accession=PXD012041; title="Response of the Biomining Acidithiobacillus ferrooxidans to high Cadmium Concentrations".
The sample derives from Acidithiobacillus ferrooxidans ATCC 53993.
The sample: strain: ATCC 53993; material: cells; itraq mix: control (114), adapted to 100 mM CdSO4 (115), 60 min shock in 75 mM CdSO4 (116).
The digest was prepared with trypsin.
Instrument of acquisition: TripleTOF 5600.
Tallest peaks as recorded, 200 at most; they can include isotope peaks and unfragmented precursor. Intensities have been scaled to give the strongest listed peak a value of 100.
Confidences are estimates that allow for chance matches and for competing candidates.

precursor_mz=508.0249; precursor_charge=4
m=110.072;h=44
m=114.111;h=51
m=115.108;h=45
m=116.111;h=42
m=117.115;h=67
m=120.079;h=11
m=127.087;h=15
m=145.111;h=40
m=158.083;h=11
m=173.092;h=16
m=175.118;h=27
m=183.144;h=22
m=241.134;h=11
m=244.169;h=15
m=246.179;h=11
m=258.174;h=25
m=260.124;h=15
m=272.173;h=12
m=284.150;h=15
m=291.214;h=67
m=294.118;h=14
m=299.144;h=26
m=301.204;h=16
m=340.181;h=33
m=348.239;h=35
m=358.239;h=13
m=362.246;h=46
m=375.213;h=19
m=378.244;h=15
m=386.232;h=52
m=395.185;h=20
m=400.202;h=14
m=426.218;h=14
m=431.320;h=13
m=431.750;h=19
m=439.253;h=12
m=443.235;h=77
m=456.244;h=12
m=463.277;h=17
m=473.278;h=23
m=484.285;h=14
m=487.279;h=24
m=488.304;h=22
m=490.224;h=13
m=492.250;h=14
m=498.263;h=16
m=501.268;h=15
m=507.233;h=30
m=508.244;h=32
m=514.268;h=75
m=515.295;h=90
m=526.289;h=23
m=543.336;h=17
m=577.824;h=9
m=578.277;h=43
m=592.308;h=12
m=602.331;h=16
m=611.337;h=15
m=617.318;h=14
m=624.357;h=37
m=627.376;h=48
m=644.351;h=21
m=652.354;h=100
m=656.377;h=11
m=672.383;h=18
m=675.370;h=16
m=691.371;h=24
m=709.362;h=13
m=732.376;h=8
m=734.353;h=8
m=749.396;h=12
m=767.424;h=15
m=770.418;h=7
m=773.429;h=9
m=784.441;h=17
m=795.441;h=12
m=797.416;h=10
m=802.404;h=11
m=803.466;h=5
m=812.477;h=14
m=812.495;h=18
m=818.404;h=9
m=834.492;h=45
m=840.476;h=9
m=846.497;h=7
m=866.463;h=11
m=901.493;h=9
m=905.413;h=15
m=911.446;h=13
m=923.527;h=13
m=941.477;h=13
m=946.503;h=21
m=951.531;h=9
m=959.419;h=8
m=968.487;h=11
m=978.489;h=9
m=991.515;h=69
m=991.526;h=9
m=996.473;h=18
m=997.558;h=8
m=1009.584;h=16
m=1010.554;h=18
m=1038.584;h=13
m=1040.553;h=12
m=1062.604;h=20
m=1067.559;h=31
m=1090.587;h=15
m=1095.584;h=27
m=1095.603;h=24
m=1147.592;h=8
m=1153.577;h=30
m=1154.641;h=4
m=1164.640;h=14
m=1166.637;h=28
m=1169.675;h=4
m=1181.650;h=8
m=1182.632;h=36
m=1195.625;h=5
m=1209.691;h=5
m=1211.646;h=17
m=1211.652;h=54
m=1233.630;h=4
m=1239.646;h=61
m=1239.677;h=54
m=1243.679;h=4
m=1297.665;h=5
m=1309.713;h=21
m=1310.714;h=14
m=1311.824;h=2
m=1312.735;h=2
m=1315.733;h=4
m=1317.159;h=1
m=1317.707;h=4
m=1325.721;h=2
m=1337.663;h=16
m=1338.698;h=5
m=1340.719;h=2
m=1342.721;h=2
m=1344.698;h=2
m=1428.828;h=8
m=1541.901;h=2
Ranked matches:
#1 [iTRAQ4plex]-VMLRPAPEGSGVIAGGAM[Oxidation]R 55%
#2 anything else 45%
Measured neutral mass: 2028.070 Da
Fragment assignments: 175.12 (y1+), 578.28 (y6+), 991.52 (y11+), 375.21 (b2+), 488.30 (b3+), 812.50 (b6+), 1038.58 (b8+), 1095.60 (b9+), 1182.63 (b10+), 1239.68 (b11+), 443.24 (y5-CH4SO+), 627.38 (b4-NH3+), 1164.64 (b10-H2O+), 611.34 (b11-H2O++), 1154.64 (a10+), 145.11 (cleaved tag), 114.11 (reporter ion), 115.11 (reporter ion), 116.11 (reporter ion), 117.12 (reporter ion)